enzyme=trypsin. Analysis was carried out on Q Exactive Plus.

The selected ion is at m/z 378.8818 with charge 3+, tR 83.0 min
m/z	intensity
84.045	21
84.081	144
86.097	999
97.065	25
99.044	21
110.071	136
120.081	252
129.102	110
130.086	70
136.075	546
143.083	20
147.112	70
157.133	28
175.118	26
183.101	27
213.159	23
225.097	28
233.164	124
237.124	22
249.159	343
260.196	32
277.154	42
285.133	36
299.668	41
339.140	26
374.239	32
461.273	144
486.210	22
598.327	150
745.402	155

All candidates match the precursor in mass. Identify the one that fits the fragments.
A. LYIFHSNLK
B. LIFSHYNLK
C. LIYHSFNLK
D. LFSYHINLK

Candidate A.

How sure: almost certain, 99%
What each peak is:
86.097: immonium L/I
136.075: immonium Y
249.159: a2+
120.081: immonium F
745.402: y6+
598.327: y5+
84.081: immonium K-NH3
461.273: y4+
110.071: immonium H
129.102: y1-H2O+
130.086: y1-NH3+
147.112: y1+
277.154: b2+
299.668: y5++
285.133: int. FH
260.196: y2+
374.239: y3+
225.097: int. HS
339.140: int. HSN
486.210: int. FHSN